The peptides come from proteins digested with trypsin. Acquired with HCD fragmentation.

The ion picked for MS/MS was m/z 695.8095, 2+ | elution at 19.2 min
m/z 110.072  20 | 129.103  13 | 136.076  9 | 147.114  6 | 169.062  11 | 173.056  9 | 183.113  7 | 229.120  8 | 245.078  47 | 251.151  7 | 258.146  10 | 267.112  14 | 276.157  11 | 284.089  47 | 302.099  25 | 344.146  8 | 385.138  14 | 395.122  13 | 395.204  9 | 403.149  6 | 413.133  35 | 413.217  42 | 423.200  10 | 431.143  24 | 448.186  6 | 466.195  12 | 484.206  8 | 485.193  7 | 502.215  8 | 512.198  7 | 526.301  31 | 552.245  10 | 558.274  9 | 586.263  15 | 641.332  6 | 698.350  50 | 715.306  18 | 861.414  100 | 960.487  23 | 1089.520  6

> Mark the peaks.
ion	m/z
y1 +K	147.114
y2 +E	276.157
y3 +H	413.217
y4 +I	526.301
y5 +D	641.332
y6 +G	698.350
y7 +Y	861.414
y8 +V	960.487
y9 +E	1089.520
b3 +EGD	302.099
b4 +E	431.143
y1-H2O	129.103
y2-H2O	258.146
y3-H2O	395.204
b2-H2O	169.062
b3-H2O	284.089
b4-H2O	413.133
b5-H2O	512.198
a4	403.149
internal GD	173.056
internal EV	229.120
internal DE	245.078
internal IH	251.151
internal HE	267.112
internal DEV	344.146
internal GDIH	423.200
Imm-H	110.072
Imm-Y	136.076

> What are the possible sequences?
1. EGDEVYGDIHEK (very strong)

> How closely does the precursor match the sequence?
theoretical_mz=695.8097; error=-0.3 ppm.

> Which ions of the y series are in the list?
y1, y2, y3, y4, y5, y6, y7, y8 and y9.